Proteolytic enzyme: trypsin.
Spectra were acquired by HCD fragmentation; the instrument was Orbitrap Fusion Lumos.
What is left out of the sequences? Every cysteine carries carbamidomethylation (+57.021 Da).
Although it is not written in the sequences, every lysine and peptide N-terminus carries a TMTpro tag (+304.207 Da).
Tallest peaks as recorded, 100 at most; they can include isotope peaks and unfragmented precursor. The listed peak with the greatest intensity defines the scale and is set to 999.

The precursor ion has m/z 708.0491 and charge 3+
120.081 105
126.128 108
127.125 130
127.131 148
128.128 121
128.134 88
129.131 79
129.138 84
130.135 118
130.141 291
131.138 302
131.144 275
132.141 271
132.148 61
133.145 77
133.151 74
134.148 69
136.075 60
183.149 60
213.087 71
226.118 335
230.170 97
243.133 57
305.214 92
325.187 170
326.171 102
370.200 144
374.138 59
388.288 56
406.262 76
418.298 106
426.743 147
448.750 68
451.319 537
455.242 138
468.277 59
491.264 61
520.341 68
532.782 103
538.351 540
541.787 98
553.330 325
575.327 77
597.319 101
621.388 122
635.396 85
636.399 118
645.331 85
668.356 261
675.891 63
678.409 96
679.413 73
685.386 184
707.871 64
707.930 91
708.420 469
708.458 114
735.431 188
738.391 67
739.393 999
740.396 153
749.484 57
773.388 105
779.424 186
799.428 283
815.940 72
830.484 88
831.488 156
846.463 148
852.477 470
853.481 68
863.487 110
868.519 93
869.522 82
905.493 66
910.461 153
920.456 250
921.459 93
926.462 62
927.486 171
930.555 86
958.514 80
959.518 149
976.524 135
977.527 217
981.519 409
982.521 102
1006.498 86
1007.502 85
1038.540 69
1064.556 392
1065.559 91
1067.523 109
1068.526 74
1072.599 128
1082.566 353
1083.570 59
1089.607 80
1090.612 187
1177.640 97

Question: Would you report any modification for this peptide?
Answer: Yes, this peptide has oxidation on M11.

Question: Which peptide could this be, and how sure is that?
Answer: YEAALETIQNM[+15.9949]SK
Confidence: 99%
Lower-ranked matches: none close

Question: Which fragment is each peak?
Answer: tag reporter (126.13); tag reporter (127.13); tag reporter (127.13); tag reporter (128.13); tag reporter (128.13); tag reporter (129.13); tag reporter (129.14); tag reporter (130.14); tag reporter (130.14); tag reporter (131.14); tag reporter (131.14); tag reporter (132.14); tag reporter (132.15); tag reporter (133.15); tag reporter (133.15); tag reporter (134.15); immonium Y (136.08); internal-LE (243.13); tag ion (305.21); y1 (451.32); y5-H2O 2+ (455.24); b1 (468.28); y2-H2O (520.34); y2 (538.35); b2 (597.32); y3-CH4SO (621.39); b3 (668.36); y3 (685.39); y4-CH4SO (735.43); b4 (739.39); b4 iso1 (740.40); y4 (799.43); b5 (852.48); b5 iso1 (853.48); y5-CH4SO (863.49); y5-NH3 (910.46); y5 (927.49); b6 (981.52); b6 iso1 (982.52); b7-H2O (1064.56); b7-H2O iso1 (1065.56); b7 (1082.57); b7 iso1 (1083.57); b8-H2O (1177.64)